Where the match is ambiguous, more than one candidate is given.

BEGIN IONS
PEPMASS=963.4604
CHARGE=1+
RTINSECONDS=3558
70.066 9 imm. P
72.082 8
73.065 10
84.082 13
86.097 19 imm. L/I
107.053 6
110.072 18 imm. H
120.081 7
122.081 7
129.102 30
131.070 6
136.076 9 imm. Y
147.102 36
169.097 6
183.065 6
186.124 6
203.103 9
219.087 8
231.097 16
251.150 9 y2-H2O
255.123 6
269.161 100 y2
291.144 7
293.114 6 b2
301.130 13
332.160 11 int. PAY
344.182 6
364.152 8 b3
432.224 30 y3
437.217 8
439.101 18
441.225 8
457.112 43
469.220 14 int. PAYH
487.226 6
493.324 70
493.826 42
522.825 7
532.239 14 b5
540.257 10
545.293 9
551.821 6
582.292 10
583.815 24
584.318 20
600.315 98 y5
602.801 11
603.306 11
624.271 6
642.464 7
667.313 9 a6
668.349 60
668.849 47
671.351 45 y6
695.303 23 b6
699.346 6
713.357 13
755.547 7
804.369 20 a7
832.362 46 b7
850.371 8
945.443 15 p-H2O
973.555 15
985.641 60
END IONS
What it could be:
* YEAPAYHL (0.99)
PTMs: none
Theoretical neutral mass: 962.4498 Da
Precursor error: +3.5 ppm
Matched intensity: 41%
Backbone bonds with an ion: 5 of 7
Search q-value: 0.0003
From protein: Serine palmitoyltransferase 1 (SPTLC1, O15269)
Protein positions: 18-25
Species: Homo sapiens
Neutral mass: 962.453 Da
Order taken from the database: Y1-E2, P4-A5

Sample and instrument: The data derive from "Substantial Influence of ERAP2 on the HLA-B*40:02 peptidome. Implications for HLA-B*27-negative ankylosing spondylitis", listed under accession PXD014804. Taxon: Homo sapiens. Experimental condition: strain: HMy2.C1R transfected with HLA-B*40:02; material: B lymphoblastoid cells; extract: HLA class I-bound peptides (W6/32 immunoaffinity, acid elution). No protease was used to prepare these peptides. Recorded with HCD fragmentation (instrument: Q Exactive).